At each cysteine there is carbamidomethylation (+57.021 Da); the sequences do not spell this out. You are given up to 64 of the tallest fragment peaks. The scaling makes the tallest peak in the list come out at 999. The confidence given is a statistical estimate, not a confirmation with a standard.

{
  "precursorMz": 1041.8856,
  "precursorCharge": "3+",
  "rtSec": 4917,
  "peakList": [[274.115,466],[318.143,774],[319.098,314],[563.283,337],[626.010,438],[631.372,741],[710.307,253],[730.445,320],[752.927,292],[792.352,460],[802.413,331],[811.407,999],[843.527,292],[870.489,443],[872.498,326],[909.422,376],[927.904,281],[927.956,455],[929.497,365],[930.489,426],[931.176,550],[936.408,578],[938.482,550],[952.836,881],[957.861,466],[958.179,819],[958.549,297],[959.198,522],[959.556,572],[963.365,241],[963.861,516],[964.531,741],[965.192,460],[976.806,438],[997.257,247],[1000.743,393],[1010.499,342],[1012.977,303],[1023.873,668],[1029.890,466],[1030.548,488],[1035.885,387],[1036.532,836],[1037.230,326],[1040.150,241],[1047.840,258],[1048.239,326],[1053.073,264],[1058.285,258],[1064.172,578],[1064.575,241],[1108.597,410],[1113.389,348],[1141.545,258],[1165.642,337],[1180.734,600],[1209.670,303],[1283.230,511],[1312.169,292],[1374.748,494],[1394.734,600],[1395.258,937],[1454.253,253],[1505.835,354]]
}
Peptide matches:
- FSTPEFTVLNTFHVPSFTIDLVEIKAK[Carbamyl] (0.25)
- FSTPEFTVLNTFHVPSFTIDLVEIK[Carbamyl]AK (0.10)
Observed mass: 3122.635 Da
Interpreted peaks under the best match:
| m/z | ion |
|---|---|
| 318.143 | b3-H2O |
| 631.372 | y5 |
| 730.445 | y6 |
| 792.352 | b7-H2O |
| 843.527 | y7 |
| 870.489 | y15 2+ |
| 909.422 | b8 |
| 958.549 | y8 |
| 1035.885 | prec-H2O 3+ |
| 1394.734 | y24 2+ |

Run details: Proteins were subjected to digestion with trypsin. Instrument = maXis.